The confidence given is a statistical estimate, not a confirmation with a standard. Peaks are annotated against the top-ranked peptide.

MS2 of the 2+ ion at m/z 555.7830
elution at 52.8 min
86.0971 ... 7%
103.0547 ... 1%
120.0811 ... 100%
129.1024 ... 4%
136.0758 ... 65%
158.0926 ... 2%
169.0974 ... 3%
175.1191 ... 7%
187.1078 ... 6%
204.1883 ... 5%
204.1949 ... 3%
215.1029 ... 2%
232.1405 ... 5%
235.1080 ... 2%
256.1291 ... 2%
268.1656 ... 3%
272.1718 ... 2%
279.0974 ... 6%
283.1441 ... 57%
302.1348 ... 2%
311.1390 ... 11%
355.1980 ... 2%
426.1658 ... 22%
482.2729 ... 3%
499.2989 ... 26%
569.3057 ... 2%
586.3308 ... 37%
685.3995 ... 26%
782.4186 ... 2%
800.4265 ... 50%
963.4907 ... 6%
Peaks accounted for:
  120.08 immonium F
  136.08 immonium Y
  158.09 y1-NH3
  169.10 internal PA
  175.12 y1
  187.11 internal VS
  215.10 internal DV
  232.14 y2
  256.13 internal SPA
  268.17 internal PAV
  279.10 internal YD
  283.14 a2
  302.13 internal DVS
  311.14 b2
  355.20 internal VSPA
  426.17 b3
  482.27 y5-NH3
  499.30 y5
  569.31 y6-NH3
  586.33 y6
  685.40 y7
  782.42 y8-H2O
  800.43 y8
  963.49 y9
Assignment: FYDVSPAVGR - high, 99%
Mods: none
Molecular formula: C51H75N13O15
Calculated mass: 1109.5506 Da
Mass error: +0.8 ppm
Backbone bonds with an ion: 7 of 9
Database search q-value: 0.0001

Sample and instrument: Protease for the digest: trypsin. The mass spectrometer used for acquisition was Q Exactive.